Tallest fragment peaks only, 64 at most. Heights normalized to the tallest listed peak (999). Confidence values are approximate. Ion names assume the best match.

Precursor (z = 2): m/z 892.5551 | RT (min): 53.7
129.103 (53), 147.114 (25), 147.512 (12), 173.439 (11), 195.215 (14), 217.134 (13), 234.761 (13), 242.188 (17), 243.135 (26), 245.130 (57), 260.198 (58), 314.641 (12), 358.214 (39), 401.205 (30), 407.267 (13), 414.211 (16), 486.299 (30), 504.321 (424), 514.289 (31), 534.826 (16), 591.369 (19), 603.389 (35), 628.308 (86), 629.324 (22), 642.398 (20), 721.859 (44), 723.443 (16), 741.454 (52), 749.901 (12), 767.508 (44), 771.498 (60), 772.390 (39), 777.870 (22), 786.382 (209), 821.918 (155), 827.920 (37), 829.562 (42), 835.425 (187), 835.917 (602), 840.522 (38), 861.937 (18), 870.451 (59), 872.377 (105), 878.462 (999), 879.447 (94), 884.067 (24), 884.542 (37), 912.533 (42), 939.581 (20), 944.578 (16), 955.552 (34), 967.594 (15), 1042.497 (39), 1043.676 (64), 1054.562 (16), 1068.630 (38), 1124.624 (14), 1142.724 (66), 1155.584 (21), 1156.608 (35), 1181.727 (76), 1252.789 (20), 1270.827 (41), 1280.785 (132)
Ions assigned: y1 +K = 147.114, y2 +L = 260.198, y3 +F = 407.267, y4 +P = 504.321, y5 +V = 603.389, y7 +LL = 829.562, y8 +D = 944.578, y10 +VV = 1142.724, y11 +K = 1270.827, y14^2+ +TGL = 771.498, b2 +LE = 243.135, b4 +TG = 401.205, b5 +L = 514.289, b7 +KV = 741.454, b8 +V = 840.522, b9 +D = 955.552, b10 +L = 1068.630, b10^2+ = 534.826, b11 +L = 1181.727, b11^2+ = 591.369, b12 +V = 1280.785, y1-H2O = 129.103, y2-H2O = 242.188, b7-H2O = 723.443, a12 = 1252.789, PFL internal = 358.214
Top candidate: LETGLKVVDLLVPFLK (0.99)
Modifications: none; Formula: C86H146N18O22; Error: +5.5 ppm; Intensity explained: 30%; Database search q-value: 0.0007; Observed mass: 1783.096 Da; Order not fixed by the main ion series: L1-E2, T3-G4

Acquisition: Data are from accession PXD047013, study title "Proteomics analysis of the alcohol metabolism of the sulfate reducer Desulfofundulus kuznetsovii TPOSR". The sample was prepared from Desulfofundulus sp. TPOSR. The sample: strain: TPOSR (DSM 110707); genome: GCF_011393055.1; material: cells; treatment: lactate (20 mM) as electron donor; time: mid-exponential phase. Proteolysis was carried out with trypsin. Mass spectrometer Orbitrap Exploris 480, fragmentation HCD.